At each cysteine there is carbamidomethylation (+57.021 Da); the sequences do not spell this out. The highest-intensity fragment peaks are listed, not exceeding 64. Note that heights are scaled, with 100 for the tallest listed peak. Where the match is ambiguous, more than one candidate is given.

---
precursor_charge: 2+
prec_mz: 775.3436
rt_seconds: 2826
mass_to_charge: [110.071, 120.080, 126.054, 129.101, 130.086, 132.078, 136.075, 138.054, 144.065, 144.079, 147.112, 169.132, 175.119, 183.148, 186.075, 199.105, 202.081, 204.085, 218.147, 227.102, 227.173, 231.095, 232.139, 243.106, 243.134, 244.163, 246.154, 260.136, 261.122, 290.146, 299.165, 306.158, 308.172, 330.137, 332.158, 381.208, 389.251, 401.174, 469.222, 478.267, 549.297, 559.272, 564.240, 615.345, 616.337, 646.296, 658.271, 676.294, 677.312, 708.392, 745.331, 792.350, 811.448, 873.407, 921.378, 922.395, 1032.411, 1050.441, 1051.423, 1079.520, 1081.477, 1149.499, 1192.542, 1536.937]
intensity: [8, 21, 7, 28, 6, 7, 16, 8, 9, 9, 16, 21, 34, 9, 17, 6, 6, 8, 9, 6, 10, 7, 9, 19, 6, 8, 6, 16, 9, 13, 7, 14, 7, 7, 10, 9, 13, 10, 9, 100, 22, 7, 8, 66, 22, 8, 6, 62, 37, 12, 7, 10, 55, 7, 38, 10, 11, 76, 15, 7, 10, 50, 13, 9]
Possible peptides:
* ASNQVEEDIEEMR, 99%
Mods: none
Calculated mass: 1548.6726 Da
Cleavages seen: 8 of 12
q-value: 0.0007
Order not shown by the fragments: A1-Q4
Interpreted peaks:
1050.44,y8
1149.50,y9
921.38,y7
677.31,y5
175.12,y1
306.16,y2
1032.41,y8-H2O
401.17,b4
792.35,y6
564.24,y4

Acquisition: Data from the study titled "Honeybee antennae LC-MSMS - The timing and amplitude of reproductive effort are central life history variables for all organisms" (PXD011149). The material is from Apis mellifera. The proteins underwent trypsin digestion. The instrument used was Q Exactive.